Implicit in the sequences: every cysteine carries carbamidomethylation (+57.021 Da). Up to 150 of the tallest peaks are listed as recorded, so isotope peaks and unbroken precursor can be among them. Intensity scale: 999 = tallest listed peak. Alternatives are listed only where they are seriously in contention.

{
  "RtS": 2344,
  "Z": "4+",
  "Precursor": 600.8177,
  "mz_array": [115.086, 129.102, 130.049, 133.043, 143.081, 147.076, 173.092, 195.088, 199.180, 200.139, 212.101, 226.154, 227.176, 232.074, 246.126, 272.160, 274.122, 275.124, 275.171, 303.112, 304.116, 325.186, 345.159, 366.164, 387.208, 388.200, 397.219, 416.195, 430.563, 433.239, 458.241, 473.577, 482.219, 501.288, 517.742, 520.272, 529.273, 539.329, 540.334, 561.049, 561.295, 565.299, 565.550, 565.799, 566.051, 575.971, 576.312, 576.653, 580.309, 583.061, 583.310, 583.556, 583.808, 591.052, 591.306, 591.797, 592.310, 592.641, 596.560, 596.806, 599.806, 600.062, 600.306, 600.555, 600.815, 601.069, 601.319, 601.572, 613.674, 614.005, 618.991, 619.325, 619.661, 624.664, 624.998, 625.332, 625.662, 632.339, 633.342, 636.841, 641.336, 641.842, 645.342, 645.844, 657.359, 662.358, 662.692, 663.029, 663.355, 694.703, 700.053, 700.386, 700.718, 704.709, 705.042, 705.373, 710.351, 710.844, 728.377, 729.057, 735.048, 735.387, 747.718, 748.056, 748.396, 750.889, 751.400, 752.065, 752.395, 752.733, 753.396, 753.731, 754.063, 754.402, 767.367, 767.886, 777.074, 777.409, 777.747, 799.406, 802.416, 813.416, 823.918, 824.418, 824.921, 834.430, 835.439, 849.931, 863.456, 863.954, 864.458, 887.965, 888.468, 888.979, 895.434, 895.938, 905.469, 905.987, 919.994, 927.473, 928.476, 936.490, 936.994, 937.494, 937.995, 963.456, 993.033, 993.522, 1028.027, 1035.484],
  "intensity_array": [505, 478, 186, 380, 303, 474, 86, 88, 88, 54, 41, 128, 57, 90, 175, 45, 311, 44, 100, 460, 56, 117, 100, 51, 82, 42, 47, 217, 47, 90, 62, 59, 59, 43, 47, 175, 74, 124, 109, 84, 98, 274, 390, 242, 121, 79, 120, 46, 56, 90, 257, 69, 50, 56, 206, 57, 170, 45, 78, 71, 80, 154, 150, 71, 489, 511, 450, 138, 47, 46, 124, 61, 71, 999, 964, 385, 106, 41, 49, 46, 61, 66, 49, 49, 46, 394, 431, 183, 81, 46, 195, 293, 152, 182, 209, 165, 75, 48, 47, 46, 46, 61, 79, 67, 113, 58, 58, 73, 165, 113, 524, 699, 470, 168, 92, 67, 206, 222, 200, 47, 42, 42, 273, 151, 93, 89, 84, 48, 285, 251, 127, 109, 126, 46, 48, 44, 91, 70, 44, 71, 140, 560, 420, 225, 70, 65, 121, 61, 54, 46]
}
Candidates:
  AACLLPKLDELRDEGKASSAKQ	0.99
Modified residues: only the fixed ones
Elemental formula: C101H174N30O35S
Error: -2.6 ppm
Matched intensity: 73%
From protein: Albumin (ALB, P02768)
Residues: 199-220
Protein's organism: Homo sapiens
Peak assignments:
y17+++: 624.664
y17+++ iso1: 624.998
y20+++ iso1: 753.731
y17++: 936.490
y20+++: 753.396
p++++ iso1: 601.069
a2: 115.086
p++++: 600.815
y1: 147.076
y20+++ iso2: 754.063
b3: 303.112
p++++ iso2: 601.319
y18+++ iso1: 662.692
y17++ iso1: 936.994
y18+++: 662.358
y20++++ iso1: 565.550
y17+++ iso2: 625.332
immonium C(cam): 133.043
internal CL: 274.122
b2: 143.081
y19+++ iso1: 700.386
y20++++: 565.299
y15++: 823.918
internal PKLDE: 583.310
y20++++ iso2: 565.799
y17++ iso2: 937.494
y21+++ iso1: 777.409
b4: 416.195
y6: 591.306
y21+++: 777.074
y21+++ iso2: 777.747
y19+++: 700.053
y1-NH3: 130.049
y18+++ iso2: 663.029
y5: 520.272
internal CL-CO: 246.126
y20+++ iso3: 754.402
b21+++ iso1: 752.395
y19+++ iso2: 700.718
y15++ iso1: 824.418
p++++ iso3: 601.572
internal PK: 226.154
y16++ iso1: 888.468
y18++: 993.033
y20++++ iso3: 566.051
b13++: 748.396
b21+++ iso2: 752.733
y16++: 887.965
y17+++ iso3: 625.662
internal ACL: 345.159
y2: 275.171
b15+++: 561.295
y15++ iso2: 824.921
y9: 905.469
y4: 433.239
y21++++: 583.061
internal AC: 232.074
internal LL-CO: 199.180
internal CLL: 387.208
p-NH3++++: 596.560
b21+++: 752.065
p-NH3++++ iso1: 596.806
y17++ iso3: 937.995
internal ACLL: 458.241
y13+++: 473.577
internal LL: 227.176
b3 iso1: 304.116
internal KA: 200.139
b19++: 1028.027
y12++ iso1: 645.844
y12++: 645.342
y12+++: 430.563
internal CL iso1: 275.124
a4: 388.200

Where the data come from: Origin (species): Homo sapiens. The technique used to fragment the peptides was HCD.